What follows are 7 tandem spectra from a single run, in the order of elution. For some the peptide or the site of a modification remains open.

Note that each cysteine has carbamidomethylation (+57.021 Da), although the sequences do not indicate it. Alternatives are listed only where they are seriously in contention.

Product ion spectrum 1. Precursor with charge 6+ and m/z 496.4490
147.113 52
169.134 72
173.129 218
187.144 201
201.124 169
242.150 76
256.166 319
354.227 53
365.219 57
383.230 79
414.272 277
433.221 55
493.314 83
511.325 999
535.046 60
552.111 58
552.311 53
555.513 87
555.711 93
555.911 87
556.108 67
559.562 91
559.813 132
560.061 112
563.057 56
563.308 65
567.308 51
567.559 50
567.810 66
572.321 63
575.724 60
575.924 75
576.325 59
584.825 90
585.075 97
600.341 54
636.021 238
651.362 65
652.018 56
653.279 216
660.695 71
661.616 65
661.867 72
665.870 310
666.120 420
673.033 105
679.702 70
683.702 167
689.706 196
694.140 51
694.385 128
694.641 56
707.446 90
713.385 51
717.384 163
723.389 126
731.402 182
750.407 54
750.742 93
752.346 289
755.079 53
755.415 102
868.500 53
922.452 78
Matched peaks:
- y_1, 147.11
- y_4, 414.27
- y_5, 511.33
- y_5 2+, 256.17
- y_7, 707.45
- y_7 2+, 354.23
- y_15 2+, 731.40
- y_19 3+, 636.02
- b_2, 201.12
- a_2, 173.13
- PPGI internal, 365.22
Rank 1: VTLTR(me)GGLQQPPHLPAGPHAHSPVPPGIK (unlikely, 30%)

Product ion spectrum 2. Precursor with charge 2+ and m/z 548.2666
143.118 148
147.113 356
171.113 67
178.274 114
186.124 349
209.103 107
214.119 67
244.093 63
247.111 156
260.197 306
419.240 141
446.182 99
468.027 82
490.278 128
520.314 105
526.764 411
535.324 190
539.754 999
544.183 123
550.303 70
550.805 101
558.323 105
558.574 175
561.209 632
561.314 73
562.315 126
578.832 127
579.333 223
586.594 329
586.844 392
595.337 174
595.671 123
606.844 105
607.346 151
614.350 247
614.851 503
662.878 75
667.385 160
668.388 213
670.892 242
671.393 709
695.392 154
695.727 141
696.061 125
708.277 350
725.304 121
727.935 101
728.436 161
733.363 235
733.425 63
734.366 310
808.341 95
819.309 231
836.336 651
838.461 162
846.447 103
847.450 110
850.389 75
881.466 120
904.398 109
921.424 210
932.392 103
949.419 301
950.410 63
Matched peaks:
- y_1, 147.11
- y_2, 260.20
- y_4, 535.32
- b_3, 446.18
- b_4, 561.21
- b_5, 708.28
- b_6, 836.34
- b_7, 949.42
- b_4-NH3, 544.18
- b_6-NH3, 819.31
- b_7-NH3, 932.39
- a_6, 808.34
- a_7, 921.42
- parent-NH3 2+, 539.75
Rank 1: (carb)-RMDDFQLK (likely, 80%)

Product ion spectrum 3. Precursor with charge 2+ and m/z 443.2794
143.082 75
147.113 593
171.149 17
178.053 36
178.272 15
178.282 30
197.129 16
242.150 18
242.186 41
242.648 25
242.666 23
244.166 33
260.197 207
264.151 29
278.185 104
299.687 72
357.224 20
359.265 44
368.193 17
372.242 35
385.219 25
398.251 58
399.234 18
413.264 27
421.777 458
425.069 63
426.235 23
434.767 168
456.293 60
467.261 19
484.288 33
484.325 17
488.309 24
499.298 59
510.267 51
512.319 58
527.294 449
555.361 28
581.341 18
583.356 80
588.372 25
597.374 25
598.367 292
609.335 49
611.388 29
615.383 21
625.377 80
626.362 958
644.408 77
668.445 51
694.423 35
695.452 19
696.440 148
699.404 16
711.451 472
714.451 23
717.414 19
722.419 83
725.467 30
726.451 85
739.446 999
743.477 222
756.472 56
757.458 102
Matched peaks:
- y_1, 147.11
- y_2, 260.20
- y_3, 359.27
- y_4, 488.31
- y_5, 644.41
- y_6, 743.48
- y_6 2+, 372.24
- b_1, 143.08
- b_2, 242.15
- b_3, 398.25
- b_4, 527.29
- b_4 2+, 264.15
- b_5, 626.36
- b_6, 739.45
- y_2-H2O, 242.19
- y_6-H2O, 725.47
- y_6-NH3, 726.45
- b_4-NH3, 510.27
- b_5-NH3, 609.34
- b_6-NH3, 722.42
- a_4, 499.30
- a_5, 598.37
- a_6, 711.45
- parent-NH3 2+, 434.77
- VRE internal, 385.22
- VREV internal, 484.29
Rank 1: (carb)-VVREVLK (probable, 90%)
PTMs: carbamylation on the N-terminus
Explained intensity: 73%

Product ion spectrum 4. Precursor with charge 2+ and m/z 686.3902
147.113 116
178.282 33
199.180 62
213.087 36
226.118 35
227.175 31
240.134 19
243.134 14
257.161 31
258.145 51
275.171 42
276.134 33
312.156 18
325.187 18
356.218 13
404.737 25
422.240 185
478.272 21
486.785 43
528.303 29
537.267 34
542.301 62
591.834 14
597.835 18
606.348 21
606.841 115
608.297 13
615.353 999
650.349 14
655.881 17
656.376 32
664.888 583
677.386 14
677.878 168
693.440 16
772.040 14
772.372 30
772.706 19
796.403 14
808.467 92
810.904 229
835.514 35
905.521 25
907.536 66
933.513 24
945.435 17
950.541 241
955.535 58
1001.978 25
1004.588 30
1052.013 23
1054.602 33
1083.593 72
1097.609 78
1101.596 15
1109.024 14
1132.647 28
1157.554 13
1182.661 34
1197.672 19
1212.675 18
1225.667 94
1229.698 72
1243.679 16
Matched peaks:
- y_1, 147.11
- y_2, 275.17
- y_3, 422.24
- y_4, 537.27
- y_5, 650.35
- y_7, 905.52
- y_8, 1004.59
- y_9, 1132.65
- y_10, 1229.70
- y_10 2+, 615.35
- b_2, 240.13
- b_7, 835.51
- b_8, 950.54
- b_9, 1097.61
- b_10, 1225.67
- y_2-H2O, 257.16
- y_2-NH3, 258.15
- y_10-NH3, 1212.68
- y_10-H2O 2+, 606.35
- y_10-NH3 2+, 606.84
- b_8-NH3, 933.51
- a_10, 1197.67
- parent-H2O 2+, 677.39
- parent-NH3 2+, 677.88
- PQ internal, 226.12
- FQ internal, 276.13
- PQV internal, 325.19
- PQVRVL internal, 693.44
Rank 1: (carb)-VPQVRVLDFQK (probable, 90%)
PTMs: carbamylation on the N-terminus
Explained intensity: 58%

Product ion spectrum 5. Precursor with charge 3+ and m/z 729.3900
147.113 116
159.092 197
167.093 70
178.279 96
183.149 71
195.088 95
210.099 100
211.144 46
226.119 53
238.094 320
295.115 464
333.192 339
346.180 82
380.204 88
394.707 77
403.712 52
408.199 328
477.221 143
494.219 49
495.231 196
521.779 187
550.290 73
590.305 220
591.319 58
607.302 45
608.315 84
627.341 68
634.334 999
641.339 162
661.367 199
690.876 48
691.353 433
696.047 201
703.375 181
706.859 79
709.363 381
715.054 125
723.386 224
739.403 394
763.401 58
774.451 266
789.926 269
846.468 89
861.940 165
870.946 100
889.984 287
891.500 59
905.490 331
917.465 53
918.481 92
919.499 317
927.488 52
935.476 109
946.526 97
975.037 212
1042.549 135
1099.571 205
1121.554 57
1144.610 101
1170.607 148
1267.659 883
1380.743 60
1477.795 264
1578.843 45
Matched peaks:
- y_1, 147.11
- y_2, 333.19
- y_6, 661.37
- y_7, 774.45
- y_8, 905.49
- y_9, 1042.55
- y_9 2+, 521.78
- y_10, 1099.57
- y_10 2+, 550.29
- y_11, 1170.61
- y_12, 1267.66
- y_12 2+, 634.33
- y_13, 1380.74
- y_13 2+, 690.88
- y_14, 1477.80
- y_14 2+, 739.40
- y_15, 1578.84
- y_15 2+, 789.93
- y_16 2+, 846.47
- y_17 2+, 889.98
- y_18 2+, 946.53
- y_19 2+, 975.04
- y_20 3+, 696.05
- b_2, 238.09
- b_3, 295.12
- b_4, 408.20
- b_5, 495.23
- b_6, 608.32
- b_7, 709.36
- b_8 2+, 403.71
- b_9, 919.50
- b_12, 1144.61
- b_13 2+, 641.34
- b_14 2+, 706.86
- b_15 2+, 763.40
- b_18 2+, 870.95
- b_19 2+, 927.49
- b_5-H2O, 477.22
- b_6-H2O, 590.31
- b_7-H2O, 691.35
- b_7-H2O 2+, 346.18
- b_8-H2O 2+, 394.71
- b_18-H2O 2+, 861.94
- b_19-H2O 2+, 918.48
- a_2, 210.10
- a_4, 380.20
- a_9, 891.50
- parent-H2O 3+, 723.39
- HG-CO internal, 167.09
- PL-CO internal, 183.15
- HG internal, 195.09
- PL internal, 211.14
- PAG internal, 226.12
- PAGHM internal, 494.22
- PAGHMI internal, 607.30
- immonium W, 159.09
Rank 1: (carb)-GHGLSITPLPAGHMIGGTIWK (probable, 85%)
PTMs: carbamylation on the N-terminus
Explained intensity: 94%

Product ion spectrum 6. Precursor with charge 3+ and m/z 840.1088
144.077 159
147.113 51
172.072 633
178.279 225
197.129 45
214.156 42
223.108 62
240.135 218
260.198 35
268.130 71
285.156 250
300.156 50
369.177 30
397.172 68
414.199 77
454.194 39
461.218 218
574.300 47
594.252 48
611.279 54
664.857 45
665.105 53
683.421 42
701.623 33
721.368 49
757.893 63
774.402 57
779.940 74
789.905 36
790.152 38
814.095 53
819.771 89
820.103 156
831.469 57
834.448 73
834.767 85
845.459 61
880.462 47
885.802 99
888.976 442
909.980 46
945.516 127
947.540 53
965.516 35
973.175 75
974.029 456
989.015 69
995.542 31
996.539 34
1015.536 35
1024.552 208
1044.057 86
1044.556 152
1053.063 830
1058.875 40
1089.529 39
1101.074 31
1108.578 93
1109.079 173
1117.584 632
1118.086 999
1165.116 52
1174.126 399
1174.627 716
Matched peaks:
- y_1, 147.11
- y_2, 260.20
- y_13 2+, 779.94
- y_14 2+, 845.46
- y_15 2+, 888.98
- y_16 2+, 945.52
- y_17 2+, 974.03
- y_18 2+, 1024.55
- y_19 2+, 1053.06
- y_20 2+, 1117.58
- y_21 2+, 1174.13
- b_1, 172.07
- b_2, 285.16
- b_3, 414.20
- y_15-NH3 2+, 880.46
- y_17-NH3 2+, 965.52
- y_19-H2O 2+, 1044.06
- y_19-NH3 2+, 1044.56
- y_20-H2O 2+, 1108.58
- y_20-NH3 2+, 1109.08
- y_21-H2O 2+, 1165.12
- b_2-NH3, 268.13
- b_3-NH3, 397.17
- b_4-NH3, 454.19
- b_6-H2O, 611.28
- a_1, 144.08
- IEG internal, 300.16
- y_20 2+ isotope, 1118.09
- y_21 2+ isotope, 1174.63
Rank 1: (carb)-QIEGTGISMSACREIALLRELK (probable, 85%)
PTMs: carbamylation on the N-terminus
Explained intensity: 75%

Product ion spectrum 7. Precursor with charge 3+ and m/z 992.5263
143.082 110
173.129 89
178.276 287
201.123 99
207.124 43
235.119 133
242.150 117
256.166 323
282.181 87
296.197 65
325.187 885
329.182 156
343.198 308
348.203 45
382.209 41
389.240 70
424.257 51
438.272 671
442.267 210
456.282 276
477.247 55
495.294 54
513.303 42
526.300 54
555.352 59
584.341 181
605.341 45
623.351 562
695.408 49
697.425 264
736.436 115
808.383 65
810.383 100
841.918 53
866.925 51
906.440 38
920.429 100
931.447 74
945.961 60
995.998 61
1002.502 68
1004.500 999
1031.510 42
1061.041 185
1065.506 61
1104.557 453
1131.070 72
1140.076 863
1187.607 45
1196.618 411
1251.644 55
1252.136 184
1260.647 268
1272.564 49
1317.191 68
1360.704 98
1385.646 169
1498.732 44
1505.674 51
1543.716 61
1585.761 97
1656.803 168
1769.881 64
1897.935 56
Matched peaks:
- y_3, 389.24
- y_4, 526.30
- y_5, 623.35
- y_6, 736.44
- y_14 2+, 841.92
- y_15 2+, 906.44
- y_17 2+, 1004.50
- y_18 2+, 1061.04
- y_19 2+, 1104.56
- y_20 2+, 1140.08
- y_21 2+, 1196.62
- y_22 2+, 1260.65
- y_23 2+, 1317.19
- y_24 2+, 1360.70
- b_1, 143.08
- b_2, 256.17
- b_3, 343.20
- b_4, 456.28
- b_5, 584.34
- b_6, 697.43
- y_5-H2O, 605.34
- y_20-H2O 2+, 1131.07
- y_21-H2O 2+, 1187.61
- y_22-H2O 2+, 1251.64
- y_22-NH3 2+, 1252.14
- b_3-H2O, 325.19
- b_4-H2O, 438.27
- LS-CO internal, 173.13
- LS internal, 201.12
- PH-CO internal, 207.12
- PH internal, 235.12
- LQ internal, 242.15
- SLQ internal, 329.18
- LPH internal, 348.20
- LSLQ internal, 442.27
- ELPH internal, 477.25
Rank 1: (carb)-VLSLQIASIPVECSQRSAQELPHIEK (probable, 90%)
PTMs: carbamylation on the N-terminus
Explained intensity: 80%

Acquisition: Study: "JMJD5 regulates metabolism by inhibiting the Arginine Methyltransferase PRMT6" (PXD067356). Species listed for the study: Homo sapiens and Mus musculus. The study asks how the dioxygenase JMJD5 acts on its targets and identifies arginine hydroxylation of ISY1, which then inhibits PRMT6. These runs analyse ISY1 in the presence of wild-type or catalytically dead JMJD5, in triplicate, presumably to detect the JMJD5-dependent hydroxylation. Experimental condition: genotype: JMJD5 wild type. The protease used was trypsin. Instrument used: Orbitrap Fusion Lumos. Fragmentation used: HCD.